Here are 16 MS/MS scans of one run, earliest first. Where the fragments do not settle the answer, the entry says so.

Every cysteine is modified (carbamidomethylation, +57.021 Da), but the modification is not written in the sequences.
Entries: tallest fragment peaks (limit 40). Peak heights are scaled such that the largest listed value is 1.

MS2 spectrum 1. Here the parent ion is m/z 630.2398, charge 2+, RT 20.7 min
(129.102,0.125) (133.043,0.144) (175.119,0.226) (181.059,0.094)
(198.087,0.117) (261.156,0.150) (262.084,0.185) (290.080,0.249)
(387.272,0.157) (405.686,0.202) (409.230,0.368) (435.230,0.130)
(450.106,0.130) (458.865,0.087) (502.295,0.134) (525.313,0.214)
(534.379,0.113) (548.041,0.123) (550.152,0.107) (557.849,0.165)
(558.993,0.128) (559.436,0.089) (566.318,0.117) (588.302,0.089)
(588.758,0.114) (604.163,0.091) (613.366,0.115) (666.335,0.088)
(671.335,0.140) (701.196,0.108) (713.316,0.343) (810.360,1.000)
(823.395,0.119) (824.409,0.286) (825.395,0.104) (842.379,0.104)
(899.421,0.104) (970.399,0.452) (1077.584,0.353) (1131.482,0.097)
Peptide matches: {"CECPPSCHGR": "90%"}
Precursor error: +0.7 ppm | Cleavages seen: 4 of 9 | Precursor neutral mass: 1258.465 Da
Fragment assignments:
y1 175.119
y6 713.316
y7 810.360
y7++ 405.686
y8 970.399
b2 290.080
b3 450.106
a1 133.043
a2 262.084

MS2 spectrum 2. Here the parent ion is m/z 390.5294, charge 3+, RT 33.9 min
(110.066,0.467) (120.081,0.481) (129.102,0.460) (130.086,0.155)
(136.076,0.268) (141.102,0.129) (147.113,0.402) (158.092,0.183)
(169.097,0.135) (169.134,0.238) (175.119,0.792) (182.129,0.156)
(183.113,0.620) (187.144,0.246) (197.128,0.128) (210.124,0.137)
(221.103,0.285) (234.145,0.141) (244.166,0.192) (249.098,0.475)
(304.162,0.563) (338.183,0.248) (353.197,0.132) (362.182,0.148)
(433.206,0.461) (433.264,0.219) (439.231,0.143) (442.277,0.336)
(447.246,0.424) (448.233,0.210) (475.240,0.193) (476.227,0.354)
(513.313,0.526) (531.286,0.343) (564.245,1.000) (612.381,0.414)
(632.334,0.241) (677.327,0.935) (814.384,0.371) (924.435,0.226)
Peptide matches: {"QVQHLMEER": "99%"}
Precursor error: +0.4 ppm | Cleavages seen: 6 of 8 | Precursor neutral mass: 1168.566 Da
Fragment assignments:
y1 175.119
y2 304.162
y3 433.206
y4 564.245
y5 677.327
y6 814.384
y1-NH3 158.092
y7-H2O 924.435
b2-H2O 210.124
b3-H2O 338.183
b4-H2O 475.240
b4-NH3 476.227

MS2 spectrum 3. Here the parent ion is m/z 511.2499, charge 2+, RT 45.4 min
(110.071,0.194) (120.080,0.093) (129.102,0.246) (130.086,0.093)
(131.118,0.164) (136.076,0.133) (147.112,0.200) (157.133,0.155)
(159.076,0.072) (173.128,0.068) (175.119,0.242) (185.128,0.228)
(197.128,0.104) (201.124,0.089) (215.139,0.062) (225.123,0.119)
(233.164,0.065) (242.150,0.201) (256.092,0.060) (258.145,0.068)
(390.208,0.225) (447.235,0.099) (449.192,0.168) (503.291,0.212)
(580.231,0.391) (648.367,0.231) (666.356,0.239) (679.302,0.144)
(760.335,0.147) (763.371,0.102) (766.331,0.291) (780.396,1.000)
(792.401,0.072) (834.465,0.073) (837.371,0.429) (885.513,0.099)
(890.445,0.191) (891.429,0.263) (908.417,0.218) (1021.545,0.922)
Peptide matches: {"LAASVMGCGR": "99%"}
Precursor error: +0.8 ppm | Cleavages seen: 6 of 9 | Precursor neutral mass: 1020.485 Da
Fragment assignments:
y1 175.119
y4 449.192
y5 580.231
y6 679.302
y7 766.331
y8 837.371
b2 185.128
a2 157.133
int ASV 258.145
Likely also present: LQNYITNR [z=2] - b2 242.150, y3 390.208, y4 503.291, y5 666.356, y6 780.396

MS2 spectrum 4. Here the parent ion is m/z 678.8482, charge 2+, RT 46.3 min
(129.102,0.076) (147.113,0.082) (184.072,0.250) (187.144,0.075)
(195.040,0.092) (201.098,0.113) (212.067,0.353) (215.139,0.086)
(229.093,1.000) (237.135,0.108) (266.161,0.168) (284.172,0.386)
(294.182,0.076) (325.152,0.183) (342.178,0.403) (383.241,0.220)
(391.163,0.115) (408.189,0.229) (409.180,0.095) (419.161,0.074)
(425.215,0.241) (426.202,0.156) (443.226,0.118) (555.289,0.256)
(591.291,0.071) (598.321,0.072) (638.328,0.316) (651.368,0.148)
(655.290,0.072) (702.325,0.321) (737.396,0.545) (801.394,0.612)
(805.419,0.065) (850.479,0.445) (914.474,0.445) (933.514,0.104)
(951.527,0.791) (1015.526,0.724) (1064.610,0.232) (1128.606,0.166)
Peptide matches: {"NNLTIVM[Oxidation]GDVHK": "99%"}
Precursor error: -3.6 ppm | Cleavages seen: 9 of 11 | Precursor neutral mass: 1355.682 Da
Fragment assignments:
y1 147.113
y2 284.172
y3 383.241
y5 555.289
y6 702.325
y7 801.394
y8 914.474
y9 1015.526
y10 1128.606
b2 229.093
b3 342.178
b4 443.226
y1-H2O 129.102
y2-H2O 266.161
y6-CH4SO 638.328
y7-CH4SO 737.396
y8-CH4SO 850.479
y9-CH4SO 951.527
y10-CH4SO 1064.610
b2-NH3 212.067
b3-NH3 325.152
b4-H2O 425.215
b4-NH3 426.202
a2 201.098
int LT-CO 187.144
int LT 215.139
int VH 237.135
int GDVH 409.180
int VM[Oxidation]GD 419.161

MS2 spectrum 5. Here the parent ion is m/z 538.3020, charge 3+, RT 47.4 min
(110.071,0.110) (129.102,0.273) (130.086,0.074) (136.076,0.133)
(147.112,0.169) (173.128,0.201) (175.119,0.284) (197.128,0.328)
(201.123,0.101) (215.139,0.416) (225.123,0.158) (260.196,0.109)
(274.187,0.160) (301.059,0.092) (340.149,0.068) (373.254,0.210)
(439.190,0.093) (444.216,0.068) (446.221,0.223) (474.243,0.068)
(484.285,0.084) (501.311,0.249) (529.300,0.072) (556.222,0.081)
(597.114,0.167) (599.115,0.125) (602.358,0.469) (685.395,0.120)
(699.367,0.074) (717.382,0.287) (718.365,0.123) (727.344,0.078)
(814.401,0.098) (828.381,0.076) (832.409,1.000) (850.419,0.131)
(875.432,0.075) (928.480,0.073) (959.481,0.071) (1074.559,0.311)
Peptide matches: {"RSEALKPIIAEEEK": "90%"}
Precursor error: +0.6 ppm | Cleavages seen: 4 of 13 | Precursor neutral mass: 1611.884 Da
Fragment assignments:
y1 147.112
y6 718.365
b4 444.216
b6 685.395
y1-H2O 129.102
y1-NH3 130.086

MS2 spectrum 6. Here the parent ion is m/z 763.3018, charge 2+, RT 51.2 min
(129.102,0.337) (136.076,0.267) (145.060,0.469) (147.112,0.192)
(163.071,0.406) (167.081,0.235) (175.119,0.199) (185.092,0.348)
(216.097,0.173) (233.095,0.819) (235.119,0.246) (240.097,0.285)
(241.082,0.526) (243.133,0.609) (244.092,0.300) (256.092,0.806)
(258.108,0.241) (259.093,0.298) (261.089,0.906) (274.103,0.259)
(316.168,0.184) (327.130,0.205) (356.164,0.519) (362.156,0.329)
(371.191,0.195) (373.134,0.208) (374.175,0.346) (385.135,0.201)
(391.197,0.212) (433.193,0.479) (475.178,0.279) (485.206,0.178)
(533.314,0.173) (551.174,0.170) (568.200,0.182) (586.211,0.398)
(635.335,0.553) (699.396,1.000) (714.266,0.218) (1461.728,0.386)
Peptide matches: {"EMLEQSGSNEEEGS": "60%"}
Precursor neutral mass: 1524.589 Da
Fragment assignments:
y2 163.071
b2 261.089
b3 374.175
y2-H2O 145.060
y3-H2O 274.103
b3-H2O 356.164
b4-H2O 485.206
a2 233.095
int LEQ 371.191
int NEE 373.134

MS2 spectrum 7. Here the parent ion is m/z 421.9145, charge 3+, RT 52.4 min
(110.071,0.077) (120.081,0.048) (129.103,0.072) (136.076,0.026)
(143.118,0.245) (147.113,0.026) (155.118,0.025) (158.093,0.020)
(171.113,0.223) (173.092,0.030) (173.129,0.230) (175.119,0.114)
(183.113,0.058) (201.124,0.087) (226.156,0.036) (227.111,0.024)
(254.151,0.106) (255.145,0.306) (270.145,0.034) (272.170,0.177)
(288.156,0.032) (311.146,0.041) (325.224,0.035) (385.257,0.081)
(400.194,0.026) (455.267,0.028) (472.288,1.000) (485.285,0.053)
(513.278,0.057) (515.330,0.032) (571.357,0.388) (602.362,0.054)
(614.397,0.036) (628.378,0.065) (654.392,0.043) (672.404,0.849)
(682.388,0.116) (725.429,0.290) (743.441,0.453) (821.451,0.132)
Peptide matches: {"RADGIHVINLR": "90%"}
Precursor error: +0.7 ppm | Cleavages seen: 5 of 10 | Precursor neutral mass: 1262.722 Da
Fragment assignments:
y1 175.119
y4 515.330
y5 614.397
b4 400.194
b5 513.278
y1-NH3 158.093
a5 485.285
immonium H 110.071

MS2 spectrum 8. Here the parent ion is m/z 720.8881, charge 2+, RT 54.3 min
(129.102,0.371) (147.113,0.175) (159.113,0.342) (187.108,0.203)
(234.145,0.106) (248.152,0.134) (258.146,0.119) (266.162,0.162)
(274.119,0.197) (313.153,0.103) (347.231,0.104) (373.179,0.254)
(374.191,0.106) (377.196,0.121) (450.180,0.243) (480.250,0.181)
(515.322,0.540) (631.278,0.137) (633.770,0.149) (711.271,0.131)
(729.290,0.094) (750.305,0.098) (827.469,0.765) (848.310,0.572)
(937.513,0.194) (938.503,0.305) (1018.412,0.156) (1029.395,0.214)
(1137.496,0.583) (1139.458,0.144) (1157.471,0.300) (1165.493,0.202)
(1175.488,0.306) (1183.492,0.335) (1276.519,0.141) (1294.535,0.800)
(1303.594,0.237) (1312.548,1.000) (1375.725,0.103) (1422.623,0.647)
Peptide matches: {"SVEGIQPSQPLASK": "90%"}
Precursor error: -0.3 ppm | Cleavages seen: 6 of 13 | Precursor neutral mass: 1439.762 Da
Fragment assignments:
y1 147.113
y2 234.145
y5 515.322
y8 827.469
b2 187.108
b4 373.179
y1-H2O 129.102
y9-H2O 937.513
y9-NH3 938.503
a2 159.113
int QPS 313.153

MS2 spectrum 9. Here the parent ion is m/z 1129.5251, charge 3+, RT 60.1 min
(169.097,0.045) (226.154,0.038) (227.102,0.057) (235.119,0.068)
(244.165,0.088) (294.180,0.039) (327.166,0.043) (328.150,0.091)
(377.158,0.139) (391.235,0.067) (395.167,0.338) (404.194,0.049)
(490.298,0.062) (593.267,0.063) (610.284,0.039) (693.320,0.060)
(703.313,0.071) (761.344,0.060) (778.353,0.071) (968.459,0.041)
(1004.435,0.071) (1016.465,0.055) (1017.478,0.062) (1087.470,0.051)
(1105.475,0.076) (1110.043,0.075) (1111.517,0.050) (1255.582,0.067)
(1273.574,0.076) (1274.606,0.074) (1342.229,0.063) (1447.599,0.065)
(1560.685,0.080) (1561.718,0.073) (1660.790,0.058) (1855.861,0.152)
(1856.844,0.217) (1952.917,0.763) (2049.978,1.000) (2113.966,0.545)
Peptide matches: {"EQHPTQGPETPAPPPVVICQRPVM[Oxidation]CCCPK": "90%"}
Precursor error: +1.1 ppm | Cleavages seen: 8 of 28 | Precursor neutral mass: 3385.553 Da
Fragment assignments:
y2 244.165
y3 404.194
y17 2113.966
b3 395.167
b5 593.267
b7 778.353
b9 1004.435
b10 1105.475
b12 1273.574
y2-H2O 226.154
y11-CH4SO 1447.599
y12-CH4SO 1560.685
y15-CH4SO 1855.861
y16-CH4SO 1952.917
y17-CH4SO 2049.978
b3-H2O 377.158
b6-H2O 703.313
b10-H2O 1087.470
b12-H2O 1255.582
int PPV 294.180
int PTQ 327.166
int PET 328.150
int PPPV 391.235
int PPPVV 490.298
int PTQGPE 610.284

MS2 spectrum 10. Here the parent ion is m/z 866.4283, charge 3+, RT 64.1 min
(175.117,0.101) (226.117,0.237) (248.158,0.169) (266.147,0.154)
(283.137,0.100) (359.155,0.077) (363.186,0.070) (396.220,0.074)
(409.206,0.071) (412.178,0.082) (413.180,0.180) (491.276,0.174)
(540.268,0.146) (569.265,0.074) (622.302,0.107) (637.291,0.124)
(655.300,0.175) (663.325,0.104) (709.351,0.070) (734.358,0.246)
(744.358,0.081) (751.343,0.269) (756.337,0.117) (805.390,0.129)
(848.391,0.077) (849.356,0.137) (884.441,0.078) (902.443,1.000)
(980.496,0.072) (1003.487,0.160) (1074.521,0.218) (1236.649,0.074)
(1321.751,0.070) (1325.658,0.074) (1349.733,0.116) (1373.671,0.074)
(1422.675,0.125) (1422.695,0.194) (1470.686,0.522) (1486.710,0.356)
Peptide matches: {"ASLGPQLGAQGM[Oxidation]PPAMATPAAGDKDTK": "45%", "ASLGPQLGAQGMPPAM[Oxidation]ATPAAGDKDTK": "30%", "ASIGPQLGAQGMPPAM[Oxidation]ATPAAGDKDTK": "15%"}
Precursor neutral mass: 2596.263 Da
Fragment assignments (top candidate):
y2 248.158
y3 363.186
y4 491.276
y6 663.325
y7 734.358
y8 805.390
y9 902.443
y10 1003.487
y11 1074.521
y14 1373.671
y15 1470.686
b11 980.496
y9-H2O 884.441
int PPA 266.147
int GPQ 283.137
int LGPQ 396.220
int PAAGD 412.178
int M[Oxidation]PPA 413.180
int PAAGDK 540.268
int PPAMAT 569.265

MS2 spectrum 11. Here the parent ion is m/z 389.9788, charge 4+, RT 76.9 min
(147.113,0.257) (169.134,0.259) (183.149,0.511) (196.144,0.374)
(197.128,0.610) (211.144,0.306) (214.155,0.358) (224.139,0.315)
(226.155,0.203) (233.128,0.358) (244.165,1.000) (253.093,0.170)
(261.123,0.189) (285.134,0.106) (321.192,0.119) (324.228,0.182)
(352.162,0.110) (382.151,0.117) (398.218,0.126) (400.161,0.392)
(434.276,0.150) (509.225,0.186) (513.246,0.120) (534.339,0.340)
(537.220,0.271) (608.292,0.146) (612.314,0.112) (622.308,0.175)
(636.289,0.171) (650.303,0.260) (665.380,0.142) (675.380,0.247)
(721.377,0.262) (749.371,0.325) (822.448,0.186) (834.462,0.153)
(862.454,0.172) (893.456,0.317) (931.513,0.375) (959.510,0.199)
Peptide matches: {"QIPIIVHDFHIPK": "90%"}
Precursor error: -0.9 ppm | Cleavages seen: 4 of 12 | Precursor neutral mass: 1555.886 Da
Fragment assignments:
y1 147.113
y2 244.165
y5++ 321.192
y7 893.456
y2-H2O 226.155
b2-H2O 224.139
b4-H2O 434.276
a2 214.155
int IPI 324.228
int VHD 352.162
int FHI 398.218
int HDF 400.161
int DFHI 513.246
int HDFH 537.220
int PIIVHD 675.380

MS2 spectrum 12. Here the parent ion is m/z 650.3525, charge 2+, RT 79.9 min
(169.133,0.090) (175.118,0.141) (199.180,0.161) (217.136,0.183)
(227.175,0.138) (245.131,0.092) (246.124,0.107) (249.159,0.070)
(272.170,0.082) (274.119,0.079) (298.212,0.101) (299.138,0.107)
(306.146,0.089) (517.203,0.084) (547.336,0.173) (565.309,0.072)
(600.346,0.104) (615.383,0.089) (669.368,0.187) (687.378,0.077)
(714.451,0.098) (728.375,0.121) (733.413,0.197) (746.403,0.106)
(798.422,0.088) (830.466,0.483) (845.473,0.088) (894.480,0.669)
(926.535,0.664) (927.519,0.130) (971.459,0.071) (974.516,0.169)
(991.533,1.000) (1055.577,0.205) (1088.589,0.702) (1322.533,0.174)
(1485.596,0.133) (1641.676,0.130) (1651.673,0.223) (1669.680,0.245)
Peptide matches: {"IMEPDVVIEVR": "99%"}
Precursor error: +0.0 ppm | Cleavages seen: 5 of 10 | Precursor neutral mass: 1298.690 Da
Fragment assignments:
y1 175.118
y5 615.383
y6 714.451
y8 926.535
y9 1055.577
b2 245.131
a2 217.136

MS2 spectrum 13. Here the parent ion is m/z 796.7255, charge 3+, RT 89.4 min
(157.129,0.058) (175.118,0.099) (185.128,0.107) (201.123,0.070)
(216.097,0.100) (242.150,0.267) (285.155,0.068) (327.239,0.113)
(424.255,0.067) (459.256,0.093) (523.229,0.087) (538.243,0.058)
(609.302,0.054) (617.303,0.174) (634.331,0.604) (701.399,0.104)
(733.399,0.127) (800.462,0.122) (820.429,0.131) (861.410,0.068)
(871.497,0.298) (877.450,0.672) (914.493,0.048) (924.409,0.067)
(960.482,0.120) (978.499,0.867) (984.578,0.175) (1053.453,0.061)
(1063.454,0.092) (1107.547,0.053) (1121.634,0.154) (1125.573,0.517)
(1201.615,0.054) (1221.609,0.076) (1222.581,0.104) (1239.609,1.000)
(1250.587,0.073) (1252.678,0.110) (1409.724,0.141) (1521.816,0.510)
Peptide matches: {"SQSSNDTFPTAMHIAVAVEINR": "90%"}
Precursor error: +0.3 ppm | Cleavages seen: 9 of 21 | Precursor neutral mass: 2387.155 Da
Fragment assignments:
y1 175.118
y6 701.399
y7 800.462
y8 871.497
y9 984.578
y10 1121.634
y11 1252.678
y14 1521.816
b2 216.097
int AVA 242.150
int PTAMH 538.243

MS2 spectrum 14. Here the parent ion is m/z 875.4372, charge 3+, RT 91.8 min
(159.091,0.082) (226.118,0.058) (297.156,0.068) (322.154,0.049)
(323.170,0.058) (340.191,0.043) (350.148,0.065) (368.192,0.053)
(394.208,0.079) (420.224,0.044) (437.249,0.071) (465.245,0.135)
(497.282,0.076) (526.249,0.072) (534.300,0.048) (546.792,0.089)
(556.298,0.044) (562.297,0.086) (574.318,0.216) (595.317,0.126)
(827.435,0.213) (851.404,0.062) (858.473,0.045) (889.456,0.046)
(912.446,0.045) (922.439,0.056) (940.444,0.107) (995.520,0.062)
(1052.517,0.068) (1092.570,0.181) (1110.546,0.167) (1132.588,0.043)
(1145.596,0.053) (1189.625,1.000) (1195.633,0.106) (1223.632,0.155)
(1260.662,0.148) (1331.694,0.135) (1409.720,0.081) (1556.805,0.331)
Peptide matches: {"RPEAAAEGSALGLWYYSDIPTQTK": "90%"}
Precursor error: -0.8 ppm | Cleavages seen: 7 of 23 | Precursor neutral mass: 2623.290 Da
Fragment assignments:
y5 574.318
y8 889.456
y9 1052.517
b10 940.444
b12 1110.546
b13 1223.632
b14 1409.720
y5-H2O 556.298
b9-H2O 851.404
b10-H2O 922.439
a10 912.446
a13 1195.633
immonium W 159.091

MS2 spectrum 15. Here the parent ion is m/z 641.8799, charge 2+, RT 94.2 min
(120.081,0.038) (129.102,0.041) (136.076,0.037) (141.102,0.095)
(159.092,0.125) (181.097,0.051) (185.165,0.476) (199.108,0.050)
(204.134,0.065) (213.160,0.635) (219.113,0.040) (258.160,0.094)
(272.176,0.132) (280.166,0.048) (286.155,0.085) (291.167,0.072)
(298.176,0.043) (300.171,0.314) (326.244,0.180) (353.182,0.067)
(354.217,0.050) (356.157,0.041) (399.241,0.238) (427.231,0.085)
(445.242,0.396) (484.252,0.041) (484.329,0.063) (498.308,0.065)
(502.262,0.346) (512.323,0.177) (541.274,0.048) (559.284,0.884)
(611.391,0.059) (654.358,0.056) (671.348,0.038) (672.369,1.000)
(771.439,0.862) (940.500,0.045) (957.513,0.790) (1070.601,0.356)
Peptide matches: {"LVIWVLGGPGSGK": "99%"}
Precursor error: +0.6 ppm | Cleavages seen: 9 of 12 | Precursor neutral mass: 1281.745 Da
Fragment assignments:
y2 204.134
y3 291.167
y5 445.242
y6 502.262
y7 559.284
y8 672.369
y9 771.439
y10 957.513
y11 1070.601
b2 213.160
b3 326.244
b4 512.323
b5 611.391
y1-H2O 129.102
y5-H2O 427.231
y6-H2O 484.252
y7-H2O 541.274
y8-H2O 654.358
a2 185.165
a4 484.329
int WV-CO 258.160
int IW-CO 272.176
int WV 286.155
int IW 300.171
int VIW 399.241
int VIWV 498.308
immonium W 159.092

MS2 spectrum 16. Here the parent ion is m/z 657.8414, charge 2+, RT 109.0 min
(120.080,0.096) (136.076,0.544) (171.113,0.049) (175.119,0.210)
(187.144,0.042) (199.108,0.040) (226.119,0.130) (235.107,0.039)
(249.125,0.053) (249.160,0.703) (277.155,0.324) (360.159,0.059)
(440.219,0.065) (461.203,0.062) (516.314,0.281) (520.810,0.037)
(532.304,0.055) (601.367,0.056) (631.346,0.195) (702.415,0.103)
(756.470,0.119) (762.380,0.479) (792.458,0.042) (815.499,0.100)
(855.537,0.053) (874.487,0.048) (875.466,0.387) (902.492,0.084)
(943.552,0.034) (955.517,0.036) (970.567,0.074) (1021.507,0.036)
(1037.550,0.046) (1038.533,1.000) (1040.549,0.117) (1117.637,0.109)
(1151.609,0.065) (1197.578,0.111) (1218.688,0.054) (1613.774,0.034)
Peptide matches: {"YIYLMDLLDR": "99%"}
Precursor error: -0.5 ppm | Cleavages seen: 7 of 9 | Precursor neutral mass: 1313.668 Da
Fragment assignments:
y1 175.119
y4 516.314
y5 631.346
y6 762.380
y7 875.466
y8 1038.533
y9 1151.609
b2 277.155
b3 440.219
y8-NH3 1021.507
a2 249.160
int LMD 360.159
immonium Y 136.076
Likely also present: QDFDGNLLLSDTLCYAQQFRPK [z=4] - y7 874.487, y8 1037.550, y9 1197.578, y13 1613.774

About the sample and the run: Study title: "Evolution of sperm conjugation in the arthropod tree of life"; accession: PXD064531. The study traces how sperm conjugation evolved across arthropods and uses comparative proteomics of spermatostyles (sperm conjugate structures) from true bugs to test for molecular convergence with beetles. Spermatostyles pooled from several males were prepared in two replicate samples per species, each split into four gel slices. Experimental condition: organism: Cuerna striata; material: spermatostyles (pooled from several males); extract: SDS-PAGE gel slice, in-gel tryptic digest; fraction: gel slice 3. The sample was digested using trypsin. Note that the instrument was Orbitrap Fusion Lumos.